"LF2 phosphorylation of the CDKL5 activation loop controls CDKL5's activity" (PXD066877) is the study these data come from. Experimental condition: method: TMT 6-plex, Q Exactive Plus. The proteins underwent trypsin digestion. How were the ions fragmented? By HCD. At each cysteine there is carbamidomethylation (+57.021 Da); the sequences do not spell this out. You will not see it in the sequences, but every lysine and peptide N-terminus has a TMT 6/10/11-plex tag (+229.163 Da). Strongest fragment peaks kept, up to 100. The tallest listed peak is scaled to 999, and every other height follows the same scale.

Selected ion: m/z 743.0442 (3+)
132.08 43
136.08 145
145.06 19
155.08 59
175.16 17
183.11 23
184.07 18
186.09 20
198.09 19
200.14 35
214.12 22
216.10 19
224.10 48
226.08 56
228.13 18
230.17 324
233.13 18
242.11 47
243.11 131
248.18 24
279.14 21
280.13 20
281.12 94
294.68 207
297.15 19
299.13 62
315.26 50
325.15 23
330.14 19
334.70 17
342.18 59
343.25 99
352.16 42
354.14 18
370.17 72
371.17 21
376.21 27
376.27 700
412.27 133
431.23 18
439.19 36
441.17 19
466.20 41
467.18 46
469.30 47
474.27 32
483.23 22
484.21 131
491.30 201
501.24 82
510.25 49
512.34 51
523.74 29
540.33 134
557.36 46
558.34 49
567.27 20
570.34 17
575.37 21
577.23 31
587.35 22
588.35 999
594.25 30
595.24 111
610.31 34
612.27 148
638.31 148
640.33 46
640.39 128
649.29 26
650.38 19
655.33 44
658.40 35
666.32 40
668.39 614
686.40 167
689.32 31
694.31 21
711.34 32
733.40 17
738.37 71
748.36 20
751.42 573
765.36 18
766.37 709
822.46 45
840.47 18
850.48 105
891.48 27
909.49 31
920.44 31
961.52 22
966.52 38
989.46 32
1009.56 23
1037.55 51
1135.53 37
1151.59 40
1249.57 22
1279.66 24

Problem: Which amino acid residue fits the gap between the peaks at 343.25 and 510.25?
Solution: With a residue mass of 167.00, serine (S) with phosphorylation matches the gap of 167.00.

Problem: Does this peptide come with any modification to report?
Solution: Modified: yes (phosphorylation on S2).

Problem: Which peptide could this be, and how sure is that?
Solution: IS[+79.9663]GAQPGSGANQVYPDK
Match probability: 0.99

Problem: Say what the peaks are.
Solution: immonium Y 136.08; GS internal 145.06; PG internal 155.08; AN internal 186.09; SGA-H2O internal 198.09; QV-CO internal 200.14; SGA internal 216.10; PGS-H2O internal 224.10; QV internal 228.13; cleaved tag 230.17; PGS internal 242.11; NQ internal 243.11; y3²⁺ 294.68; AQP internal 297.15; PGSG internal 299.13; a1 315.26; SGAN internal 330.14; NQV internal 342.18; b1 343.25; QPGS internal 370.17; GANQ internal 371.17; y4²⁺ 376.21; y1 376.27; b2-H3PO4 412.27; b3-H3PO4 469.30; y2-NH3 474.27; PGSGAN internal 484.21; y2 491.30; b2 510.25; b4-H3PO4 540.33; b3 567.27; y3-H2O 570.34; y3 588.35; a4 610.31; b4 638.31; b5-H3PO4 668.39; y4-H2O 733.40; a5 738.37; b5-H2O 748.36; y4 751.42; b5 766.37; b7-H3PO4 822.46; y5 850.48; b8-H3PO4 909.49; b7 920.44; y6-NH3 961.52; b9-H3PO4 966.52; b8-H2O 989.46; b10-H3PO4 1037.55; b10 1135.53; b11-H3PO4 1151.59; b11 1249.57; b12-H3PO4 1279.66

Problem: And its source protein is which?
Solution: Uncharacterized protein (CHLRE_06g263200v5, A0A2K3DMU7), residues 172 to 188.

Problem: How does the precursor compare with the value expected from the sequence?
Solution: Calculated m/z: 743.0435; error: +0.9 ppm.